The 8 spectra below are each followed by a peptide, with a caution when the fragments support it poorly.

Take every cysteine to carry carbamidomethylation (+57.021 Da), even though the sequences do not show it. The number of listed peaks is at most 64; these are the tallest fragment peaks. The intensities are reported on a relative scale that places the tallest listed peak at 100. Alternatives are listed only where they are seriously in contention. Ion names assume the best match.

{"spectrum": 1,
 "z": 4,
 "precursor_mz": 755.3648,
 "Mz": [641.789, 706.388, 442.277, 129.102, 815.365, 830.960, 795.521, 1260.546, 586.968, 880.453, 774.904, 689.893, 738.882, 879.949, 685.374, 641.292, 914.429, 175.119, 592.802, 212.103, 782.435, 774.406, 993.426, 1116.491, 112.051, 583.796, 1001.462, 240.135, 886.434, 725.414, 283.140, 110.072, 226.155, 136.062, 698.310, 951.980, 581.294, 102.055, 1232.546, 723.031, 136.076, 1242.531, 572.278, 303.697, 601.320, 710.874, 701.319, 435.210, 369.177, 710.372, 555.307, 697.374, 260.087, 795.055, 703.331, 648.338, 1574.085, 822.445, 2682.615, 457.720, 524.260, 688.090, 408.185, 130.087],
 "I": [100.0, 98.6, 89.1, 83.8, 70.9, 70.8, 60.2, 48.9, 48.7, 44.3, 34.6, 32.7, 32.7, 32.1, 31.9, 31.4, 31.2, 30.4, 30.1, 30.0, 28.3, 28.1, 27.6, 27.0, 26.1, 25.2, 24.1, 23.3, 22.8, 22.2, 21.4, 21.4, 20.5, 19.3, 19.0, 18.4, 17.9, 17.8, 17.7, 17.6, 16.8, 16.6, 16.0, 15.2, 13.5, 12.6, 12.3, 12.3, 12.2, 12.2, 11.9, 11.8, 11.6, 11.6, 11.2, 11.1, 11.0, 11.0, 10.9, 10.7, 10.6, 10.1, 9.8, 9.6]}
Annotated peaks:
| m/z | ion |
|---|---|
| 102.06 | immonium E |
| 175.12 | y1 |
| 212.10 | int. PN |
| 226.16 | int. PK |
| 260.09 | int. SDG |
| 283.14 | int. PNA |
| 408.19 | b7^2 |
| 442.28 | y4 |
| 457.72 | b8^2 |
| 572.28 | b5 |
| 586.97 | y16^3 |
| 689.89 | y13-H3PO4^2 |
| 701.32 | b6 |
| 710.37 | y12^2 |
| 710.87 | y12^2 13C |
| 725.41 | y14-H3PO4^2 |
| 738.88 | y13^2 |
| 774.41 | y14^2 |
| 774.90 | y14^2 13C |
| 782.44 | y15-H3PO4^2 |
| 795.52 | y7 |
| 815.37 | b7 |
| 830.96 | y16-H3PO4^2 |
| 879.95 | y16^2 |
| 880.45 | y16^2 13C |
| 886.43 | a8 |
| 914.43 | b8 |
| 951.98 | y18^2 |
| 1001.46 | b9 |
| 1116.49 | b10 |
| 1232.55 | a12 |
| 1242.53 | b12-H2O |
| 1260.55 | b12 |
Potential peptides:
- ANRTEENVSDGSPNAGSVEQT(ph)PKKPGLR (0.80)
- ANRTEENVSDGSPNAGS(ph)VEQTPKKPGLR (0.15)
Protein match: Cyclin-dependent kinase inhibitor 1B (CDKN1B, P46527)

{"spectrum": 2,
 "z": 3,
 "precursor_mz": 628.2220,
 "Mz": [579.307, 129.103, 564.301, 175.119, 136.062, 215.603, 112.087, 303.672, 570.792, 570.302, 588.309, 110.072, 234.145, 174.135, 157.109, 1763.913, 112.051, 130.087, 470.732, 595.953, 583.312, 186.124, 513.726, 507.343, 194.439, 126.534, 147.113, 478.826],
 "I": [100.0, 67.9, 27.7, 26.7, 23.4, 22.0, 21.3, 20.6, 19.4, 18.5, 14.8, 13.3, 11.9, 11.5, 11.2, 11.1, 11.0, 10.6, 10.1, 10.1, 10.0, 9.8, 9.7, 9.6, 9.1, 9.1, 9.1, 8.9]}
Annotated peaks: none made
Potential peptides: no confident match

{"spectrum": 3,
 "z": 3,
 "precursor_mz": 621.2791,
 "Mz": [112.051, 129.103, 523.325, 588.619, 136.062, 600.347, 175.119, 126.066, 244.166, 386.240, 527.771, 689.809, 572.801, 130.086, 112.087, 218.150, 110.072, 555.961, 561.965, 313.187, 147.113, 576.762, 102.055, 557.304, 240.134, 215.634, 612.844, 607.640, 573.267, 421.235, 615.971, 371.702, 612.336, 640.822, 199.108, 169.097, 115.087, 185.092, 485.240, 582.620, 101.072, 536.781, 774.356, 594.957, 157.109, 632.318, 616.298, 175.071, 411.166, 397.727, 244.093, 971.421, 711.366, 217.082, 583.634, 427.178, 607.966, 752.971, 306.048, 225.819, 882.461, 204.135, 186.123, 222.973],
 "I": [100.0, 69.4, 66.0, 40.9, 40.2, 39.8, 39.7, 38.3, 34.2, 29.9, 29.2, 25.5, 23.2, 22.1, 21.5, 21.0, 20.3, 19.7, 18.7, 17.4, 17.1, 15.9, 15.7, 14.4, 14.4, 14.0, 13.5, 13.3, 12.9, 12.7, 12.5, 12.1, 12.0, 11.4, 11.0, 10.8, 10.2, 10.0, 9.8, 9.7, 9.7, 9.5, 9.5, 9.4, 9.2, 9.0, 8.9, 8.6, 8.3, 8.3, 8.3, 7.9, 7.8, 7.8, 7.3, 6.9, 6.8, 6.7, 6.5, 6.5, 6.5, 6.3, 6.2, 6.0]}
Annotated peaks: none made
Potential peptides: unknown

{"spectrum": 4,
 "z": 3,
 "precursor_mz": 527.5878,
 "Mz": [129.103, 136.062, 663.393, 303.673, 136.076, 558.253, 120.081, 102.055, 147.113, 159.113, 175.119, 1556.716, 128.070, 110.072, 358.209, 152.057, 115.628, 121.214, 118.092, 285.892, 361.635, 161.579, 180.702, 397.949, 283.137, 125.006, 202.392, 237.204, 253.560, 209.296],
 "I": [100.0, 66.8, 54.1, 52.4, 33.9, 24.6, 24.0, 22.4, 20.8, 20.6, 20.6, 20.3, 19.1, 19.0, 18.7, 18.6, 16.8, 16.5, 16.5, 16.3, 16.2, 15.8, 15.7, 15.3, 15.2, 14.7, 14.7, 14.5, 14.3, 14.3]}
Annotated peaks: none made
Potential peptides: unassigned

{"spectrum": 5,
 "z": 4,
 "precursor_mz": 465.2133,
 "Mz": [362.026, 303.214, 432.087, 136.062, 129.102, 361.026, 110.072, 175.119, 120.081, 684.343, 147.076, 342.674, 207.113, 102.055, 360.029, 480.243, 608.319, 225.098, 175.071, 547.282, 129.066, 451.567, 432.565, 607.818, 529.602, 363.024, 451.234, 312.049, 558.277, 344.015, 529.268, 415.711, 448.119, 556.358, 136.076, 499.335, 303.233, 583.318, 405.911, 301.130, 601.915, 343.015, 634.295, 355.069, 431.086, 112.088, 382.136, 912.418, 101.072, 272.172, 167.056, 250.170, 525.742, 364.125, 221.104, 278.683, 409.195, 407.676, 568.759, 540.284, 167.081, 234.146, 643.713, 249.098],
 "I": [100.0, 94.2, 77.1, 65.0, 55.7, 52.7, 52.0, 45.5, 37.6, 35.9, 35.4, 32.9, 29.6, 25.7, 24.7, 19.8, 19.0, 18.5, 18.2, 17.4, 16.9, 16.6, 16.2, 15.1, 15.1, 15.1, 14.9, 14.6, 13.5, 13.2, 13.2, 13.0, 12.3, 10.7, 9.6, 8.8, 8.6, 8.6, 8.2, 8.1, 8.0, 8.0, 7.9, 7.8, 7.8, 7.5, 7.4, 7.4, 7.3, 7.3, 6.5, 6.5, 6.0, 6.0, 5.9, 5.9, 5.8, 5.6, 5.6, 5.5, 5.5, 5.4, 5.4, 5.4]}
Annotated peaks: none made
Potential peptides: unassigned

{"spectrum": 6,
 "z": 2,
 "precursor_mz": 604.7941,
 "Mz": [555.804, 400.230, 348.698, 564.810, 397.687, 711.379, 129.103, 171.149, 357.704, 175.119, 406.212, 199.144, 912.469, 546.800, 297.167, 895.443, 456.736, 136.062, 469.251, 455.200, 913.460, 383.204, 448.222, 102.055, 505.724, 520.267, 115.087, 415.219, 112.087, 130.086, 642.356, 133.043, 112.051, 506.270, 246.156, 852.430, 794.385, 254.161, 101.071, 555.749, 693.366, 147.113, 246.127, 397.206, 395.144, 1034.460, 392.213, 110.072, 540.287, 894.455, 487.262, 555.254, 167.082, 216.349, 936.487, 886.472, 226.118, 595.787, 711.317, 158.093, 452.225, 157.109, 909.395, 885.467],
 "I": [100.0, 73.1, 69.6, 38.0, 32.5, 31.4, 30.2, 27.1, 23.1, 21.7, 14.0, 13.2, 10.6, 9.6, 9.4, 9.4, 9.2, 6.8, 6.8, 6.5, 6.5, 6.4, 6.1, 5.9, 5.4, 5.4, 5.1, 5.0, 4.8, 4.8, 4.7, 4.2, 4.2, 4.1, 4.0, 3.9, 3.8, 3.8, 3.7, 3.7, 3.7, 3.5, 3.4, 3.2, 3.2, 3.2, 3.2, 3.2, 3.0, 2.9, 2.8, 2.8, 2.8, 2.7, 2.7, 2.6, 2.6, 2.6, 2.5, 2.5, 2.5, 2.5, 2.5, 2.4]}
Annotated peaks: none made
Potential peptides: unidentified

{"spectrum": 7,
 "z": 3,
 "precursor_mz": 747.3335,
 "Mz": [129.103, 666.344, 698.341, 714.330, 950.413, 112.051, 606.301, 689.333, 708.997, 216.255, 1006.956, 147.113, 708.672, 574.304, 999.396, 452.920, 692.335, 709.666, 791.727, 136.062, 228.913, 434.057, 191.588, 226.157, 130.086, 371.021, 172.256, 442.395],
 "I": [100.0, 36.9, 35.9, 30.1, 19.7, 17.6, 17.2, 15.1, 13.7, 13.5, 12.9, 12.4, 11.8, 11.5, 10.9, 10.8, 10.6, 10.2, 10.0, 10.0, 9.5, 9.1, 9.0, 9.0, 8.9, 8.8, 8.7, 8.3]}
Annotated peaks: none made
Potential peptides: unidentified

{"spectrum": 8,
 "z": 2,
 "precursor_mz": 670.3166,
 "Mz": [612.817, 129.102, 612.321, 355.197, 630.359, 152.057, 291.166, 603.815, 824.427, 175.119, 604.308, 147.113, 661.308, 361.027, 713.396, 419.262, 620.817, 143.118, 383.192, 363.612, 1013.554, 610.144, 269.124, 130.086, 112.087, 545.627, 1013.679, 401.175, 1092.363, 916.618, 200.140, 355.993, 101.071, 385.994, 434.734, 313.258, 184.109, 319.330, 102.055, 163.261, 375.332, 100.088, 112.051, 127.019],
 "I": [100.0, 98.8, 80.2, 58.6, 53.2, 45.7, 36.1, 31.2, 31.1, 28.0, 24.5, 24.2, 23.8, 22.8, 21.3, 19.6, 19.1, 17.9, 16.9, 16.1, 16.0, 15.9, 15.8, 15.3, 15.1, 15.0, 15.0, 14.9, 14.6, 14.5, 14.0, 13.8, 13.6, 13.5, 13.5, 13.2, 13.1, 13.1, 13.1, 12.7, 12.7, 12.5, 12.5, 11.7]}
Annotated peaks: none made
Potential peptides: unknown

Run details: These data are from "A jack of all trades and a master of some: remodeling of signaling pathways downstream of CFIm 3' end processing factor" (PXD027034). The sample comes from Homo sapiens. Note that the instrument was Q Exactive HF.